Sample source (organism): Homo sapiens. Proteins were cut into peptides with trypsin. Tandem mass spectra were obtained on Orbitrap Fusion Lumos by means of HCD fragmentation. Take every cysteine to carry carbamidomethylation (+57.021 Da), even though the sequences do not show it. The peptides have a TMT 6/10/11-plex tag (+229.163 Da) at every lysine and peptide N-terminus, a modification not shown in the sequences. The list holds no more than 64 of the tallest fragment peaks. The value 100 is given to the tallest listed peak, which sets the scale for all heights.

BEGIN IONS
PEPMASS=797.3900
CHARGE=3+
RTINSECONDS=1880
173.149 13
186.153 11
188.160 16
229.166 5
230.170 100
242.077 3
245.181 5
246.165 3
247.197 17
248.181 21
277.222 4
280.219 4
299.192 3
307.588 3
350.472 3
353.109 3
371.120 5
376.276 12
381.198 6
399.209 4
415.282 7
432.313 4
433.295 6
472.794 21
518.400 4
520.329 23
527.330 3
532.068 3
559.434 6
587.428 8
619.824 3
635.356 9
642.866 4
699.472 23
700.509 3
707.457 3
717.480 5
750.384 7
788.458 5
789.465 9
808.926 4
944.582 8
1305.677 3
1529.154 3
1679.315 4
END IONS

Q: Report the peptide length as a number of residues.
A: 15 residues long.

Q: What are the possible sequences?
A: KIEDVGS(+79.97)DEEDDSGK
ID confidence: almost certain

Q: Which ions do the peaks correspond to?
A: 230.170 = cleaved tag | 520.329 = y3 | 472.794 = b4^2+ | 376.276 = y1 | 635.356 = y4 | 587.428 = b1 | 944.582 = b4 | 750.384 = y5 | 415.282 = b3^2+ | 559.434 = a1 | 433.295 = y2 | 642.866 = b8-H3PO4^2+ | 700.509 = b2

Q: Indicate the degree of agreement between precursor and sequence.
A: Error in ppm: -1.0 (calculated m/z 797.3908).

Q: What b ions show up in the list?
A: b1, b2, b3 and b4.